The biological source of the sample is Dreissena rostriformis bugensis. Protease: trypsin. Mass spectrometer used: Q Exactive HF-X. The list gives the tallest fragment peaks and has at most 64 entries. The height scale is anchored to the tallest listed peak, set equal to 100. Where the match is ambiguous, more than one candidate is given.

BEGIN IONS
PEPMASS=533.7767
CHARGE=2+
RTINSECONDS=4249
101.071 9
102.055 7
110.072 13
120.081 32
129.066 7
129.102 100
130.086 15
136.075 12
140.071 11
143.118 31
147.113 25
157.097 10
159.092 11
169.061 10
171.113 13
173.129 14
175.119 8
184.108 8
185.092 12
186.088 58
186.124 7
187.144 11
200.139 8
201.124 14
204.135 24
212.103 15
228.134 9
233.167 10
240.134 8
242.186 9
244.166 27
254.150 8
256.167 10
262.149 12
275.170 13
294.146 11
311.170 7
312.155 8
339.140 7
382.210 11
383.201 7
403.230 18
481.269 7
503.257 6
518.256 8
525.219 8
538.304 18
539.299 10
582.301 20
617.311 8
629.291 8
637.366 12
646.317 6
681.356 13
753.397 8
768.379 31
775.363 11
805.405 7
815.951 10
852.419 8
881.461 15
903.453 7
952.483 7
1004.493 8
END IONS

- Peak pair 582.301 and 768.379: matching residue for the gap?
  The distance between the peaks is 186.078, which fits the residue mass of tryptophan (W), 186.079.

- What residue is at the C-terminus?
  Residue: lysine (K).

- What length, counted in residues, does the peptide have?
  9 residues long.

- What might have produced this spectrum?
  * ANIWNSHPK, probability 0.99

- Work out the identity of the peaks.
  110.072	imm(H)
129.102	y1-H2O
130.086	y1-NH3
147.113	y1
159.092	imm(W)
169.061	b2-NH3
186.088	b2
244.166	y2
339.140	int. NSH
525.219	int. WNSH
582.301	y5
768.379	y6
881.461	y7

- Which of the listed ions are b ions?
  b2.

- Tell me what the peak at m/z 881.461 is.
  The ion y7 gives the peak at m/z 881.461; it corresponds to the last 7 residues (IWNSHPK), charge 1+.